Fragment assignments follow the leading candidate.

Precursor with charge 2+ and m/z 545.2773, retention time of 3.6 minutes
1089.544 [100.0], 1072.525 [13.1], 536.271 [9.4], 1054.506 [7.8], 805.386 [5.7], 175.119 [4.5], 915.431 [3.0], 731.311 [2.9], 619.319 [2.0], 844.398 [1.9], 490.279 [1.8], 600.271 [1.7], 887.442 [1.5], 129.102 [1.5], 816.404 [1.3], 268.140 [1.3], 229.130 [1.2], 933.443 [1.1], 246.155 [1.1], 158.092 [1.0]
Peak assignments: 158.09 y(1)-NH3; 175.12 y(1); 229.13 y(2)-NH3; 246.16 y(2); 268.14 b(2)-NH3; 490.28 y(4); 536.27 prec-H2O^2+; 600.27 b(5); 619.32 y(5); 731.31 b(6); 805.39 y(7); 816.40 a(7); 844.40 b(7); 887.44 a(8); 915.43 b(8); 1089.54 prec
Putative IDs:
1) QRGEEMIAR, 99%
Mods: none
Formula: C43H76N16O15S
Precursor mass error: +0.3 ppm
Explained intensity: 86%
Backbone bonds with an ion: 6 of 8
Neutral mass: 1088.540 Da
Order not shown by the fragments: Q1-R2, G3-E4

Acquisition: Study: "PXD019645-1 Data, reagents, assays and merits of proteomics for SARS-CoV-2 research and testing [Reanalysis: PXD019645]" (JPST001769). Peptides were generated by digestion with trypsin. Instrument: Orbitrap Fusion Lumos.